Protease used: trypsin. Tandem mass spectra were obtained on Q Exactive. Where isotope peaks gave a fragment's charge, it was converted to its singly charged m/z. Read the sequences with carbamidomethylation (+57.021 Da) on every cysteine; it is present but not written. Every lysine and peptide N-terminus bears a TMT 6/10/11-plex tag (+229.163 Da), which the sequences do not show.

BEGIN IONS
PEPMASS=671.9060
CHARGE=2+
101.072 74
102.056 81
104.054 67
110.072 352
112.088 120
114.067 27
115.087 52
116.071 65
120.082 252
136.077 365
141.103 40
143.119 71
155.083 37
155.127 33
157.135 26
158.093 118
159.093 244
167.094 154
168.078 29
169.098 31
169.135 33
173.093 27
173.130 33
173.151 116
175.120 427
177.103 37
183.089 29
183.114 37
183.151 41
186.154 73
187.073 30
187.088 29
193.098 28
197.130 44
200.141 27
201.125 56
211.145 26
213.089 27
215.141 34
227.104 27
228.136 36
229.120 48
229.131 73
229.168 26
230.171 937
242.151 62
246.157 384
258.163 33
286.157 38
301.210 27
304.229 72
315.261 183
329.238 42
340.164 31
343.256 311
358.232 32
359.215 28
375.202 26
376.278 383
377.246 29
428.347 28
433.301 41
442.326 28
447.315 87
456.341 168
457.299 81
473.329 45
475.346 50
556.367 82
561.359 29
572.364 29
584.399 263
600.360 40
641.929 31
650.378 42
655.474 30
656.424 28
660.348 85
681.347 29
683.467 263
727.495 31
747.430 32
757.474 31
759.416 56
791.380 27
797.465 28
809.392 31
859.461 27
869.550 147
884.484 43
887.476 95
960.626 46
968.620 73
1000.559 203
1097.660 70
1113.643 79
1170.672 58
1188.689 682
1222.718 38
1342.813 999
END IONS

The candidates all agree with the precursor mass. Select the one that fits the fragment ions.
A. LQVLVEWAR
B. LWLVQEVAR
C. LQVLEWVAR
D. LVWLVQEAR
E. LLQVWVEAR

The answer is E, LLQVWVEAR.

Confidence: very strong
Fragment ions: 101.072 is immonium Q, 102.056 is immonium E, 112.088 is immonium R-NH3, 158.093 is y1-NH3, 159.093 is immonium W, 175.120 is y1, 229.131 is y2-NH3, 230.171 is cleaved tag, 246.157 is y2, 315.261 is a1, 343.256 is b1, 375.202 is y3, 428.347 is a2, 456.341 is b2, 584.399 is b3, 655.474 is a4, 660.348 is y5, 683.467 is b4, 759.416 is y6, 869.550 is b5, 887.476 is y7, 968.620 is b6, 1000.559 is y8, 1097.660 is b7, 1342.813 is precursor